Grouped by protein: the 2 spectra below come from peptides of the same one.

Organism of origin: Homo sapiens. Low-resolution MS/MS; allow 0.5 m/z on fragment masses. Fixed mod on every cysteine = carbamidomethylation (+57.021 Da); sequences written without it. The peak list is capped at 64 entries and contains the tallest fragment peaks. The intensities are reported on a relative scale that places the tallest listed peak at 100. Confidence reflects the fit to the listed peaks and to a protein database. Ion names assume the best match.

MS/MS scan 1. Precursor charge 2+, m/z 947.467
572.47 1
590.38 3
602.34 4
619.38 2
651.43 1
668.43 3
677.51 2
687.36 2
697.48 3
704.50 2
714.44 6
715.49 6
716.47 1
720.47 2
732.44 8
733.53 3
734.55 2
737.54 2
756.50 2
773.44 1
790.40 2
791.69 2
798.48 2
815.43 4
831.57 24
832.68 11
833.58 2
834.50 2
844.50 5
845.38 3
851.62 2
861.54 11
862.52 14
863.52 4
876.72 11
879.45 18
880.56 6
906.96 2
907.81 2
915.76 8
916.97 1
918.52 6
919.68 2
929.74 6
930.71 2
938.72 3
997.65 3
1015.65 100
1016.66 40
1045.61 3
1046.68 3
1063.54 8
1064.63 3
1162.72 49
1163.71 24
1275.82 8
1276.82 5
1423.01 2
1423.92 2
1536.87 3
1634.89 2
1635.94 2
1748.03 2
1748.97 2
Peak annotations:
590.38	y5
677.51	y6
831.57	y8
918.52	y9
1015.65	y10
1162.72	y11
1275.82	y12
1536.87	y14
876.72	y16^2
619.38	b6
732.44	b7
879.45	b8
1063.54	b10
1634.89	b16
1748.03	b17
572.47	y5-H2O
997.65	y10-H2O
602.34	b6-NH3
714.44	b7-H2O
715.49	b7-NH3
861.54	b8-H2O
862.52	b8-NH3
1045.61	b10-H2O
938.72	prec-H2O^2
733.53	b7+i
832.68	y8+i
863.52	b8-NH3+i
880.56	b8+i
919.68	y9+i
1016.66	y10+i
1064.63	b10+i
1163.71	y11+i
1276.82	y12+i
1635.94	b16+i
1748.97	b17+i
Match: AASQNM[+15.9949]IFPSPGSCAVLK
Estimated probability: 99%
Close rivals: none close

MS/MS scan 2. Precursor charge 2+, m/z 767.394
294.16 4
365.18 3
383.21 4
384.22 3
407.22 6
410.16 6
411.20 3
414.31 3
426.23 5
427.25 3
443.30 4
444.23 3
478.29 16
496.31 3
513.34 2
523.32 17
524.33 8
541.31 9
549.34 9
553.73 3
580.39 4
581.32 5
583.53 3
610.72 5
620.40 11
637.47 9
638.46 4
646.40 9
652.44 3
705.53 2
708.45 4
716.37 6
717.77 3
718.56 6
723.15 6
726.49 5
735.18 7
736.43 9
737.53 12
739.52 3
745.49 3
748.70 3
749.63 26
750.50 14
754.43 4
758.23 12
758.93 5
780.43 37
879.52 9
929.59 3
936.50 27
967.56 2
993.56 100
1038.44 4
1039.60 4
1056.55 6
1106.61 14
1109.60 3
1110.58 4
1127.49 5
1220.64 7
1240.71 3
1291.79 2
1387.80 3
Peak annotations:
294.16	y2
407.22	y3
478.29	y4
549.34	y5
620.40	y6
780.43	y7
879.52	y8
936.50	y9
993.56	y10
1106.61	y11
1220.64	y12
1291.79	y13
646.40	y13^2
541.31	b5
754.43	b8
1056.55	b11
1127.49	b12
1240.71	b13
410.16	b4-H2O
523.32	b5-H2O
580.39	b6-H2O
581.32	b6-NH3
736.43	b8-H2O
737.53	b8-NH3
967.56	b10-H2O
1038.44	b11-H2O
1039.60	b11-NH3
1109.60	b12-H2O
1110.58	b12-NH3
513.34	a5
726.49	a8
637.47	b7-H2O or y13-H2O^2
758.23	prec-H2O^2
Match: ELANLGGVCAAALM[+15.9949]K
Estimated probability: 99%
Close rivals: none close

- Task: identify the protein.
  E3 ubiquitin-protein ligase MYCBP2 (MYCBP2, O75592).